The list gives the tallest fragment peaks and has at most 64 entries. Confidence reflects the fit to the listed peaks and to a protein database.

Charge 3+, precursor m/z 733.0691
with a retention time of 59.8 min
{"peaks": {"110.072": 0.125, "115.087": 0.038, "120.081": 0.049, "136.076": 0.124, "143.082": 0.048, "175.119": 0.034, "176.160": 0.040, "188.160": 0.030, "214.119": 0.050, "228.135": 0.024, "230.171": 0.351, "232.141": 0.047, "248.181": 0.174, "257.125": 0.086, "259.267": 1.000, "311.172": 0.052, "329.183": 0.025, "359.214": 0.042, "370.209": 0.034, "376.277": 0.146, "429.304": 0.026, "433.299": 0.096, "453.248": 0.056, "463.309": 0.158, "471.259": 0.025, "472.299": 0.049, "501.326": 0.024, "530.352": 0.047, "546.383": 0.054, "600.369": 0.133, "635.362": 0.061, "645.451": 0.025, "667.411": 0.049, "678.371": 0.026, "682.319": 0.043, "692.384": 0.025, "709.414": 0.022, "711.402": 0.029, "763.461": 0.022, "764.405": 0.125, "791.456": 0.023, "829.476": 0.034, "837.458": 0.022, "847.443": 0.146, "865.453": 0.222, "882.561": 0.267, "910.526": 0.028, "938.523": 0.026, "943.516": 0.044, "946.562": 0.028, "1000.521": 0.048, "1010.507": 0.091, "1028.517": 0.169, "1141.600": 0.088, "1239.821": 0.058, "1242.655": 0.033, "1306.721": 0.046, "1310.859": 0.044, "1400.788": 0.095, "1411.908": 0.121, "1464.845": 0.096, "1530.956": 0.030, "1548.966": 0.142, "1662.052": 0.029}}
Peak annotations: 376.277 (y1); 463.309 (y2); 600.369 (y3); 829.476 (y5); 943.516 (y6); 359.214 (b1); 472.299 (b2); 635.362 (b3); 764.405 (b4); 865.453 (b5); 1028.517 (b6); 1141.600 (b7); 711.402 (y4-NH3); 847.443 (b5-H2O); 1010.507 (b6-H2O); 837.458 (a5); 1000.521 (a6); 311.172 (INT-H2O internal); 329.183 (INT internal); 110.072 (immonium H); 136.076 (immonium Y); 230.171 (whole tag)
Top candidate: (tmt)-EIYETYIINTQHSK(tmt) (confident)
Formula: C94[13C]8H159N21[15N]2O30 | Precursor mass error: +1.0 ppm | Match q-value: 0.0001 | Source protein: Uncharacterized protein YurQ (yurQ, O32158) | Protein's organism: Bacillus subtilis | Stretches of unproven order: T10-Q11

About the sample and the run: The sample originates from Bacillus subtilis PY79. The digesting enzyme was trypsin. The instrument was Orbitrap Fusion.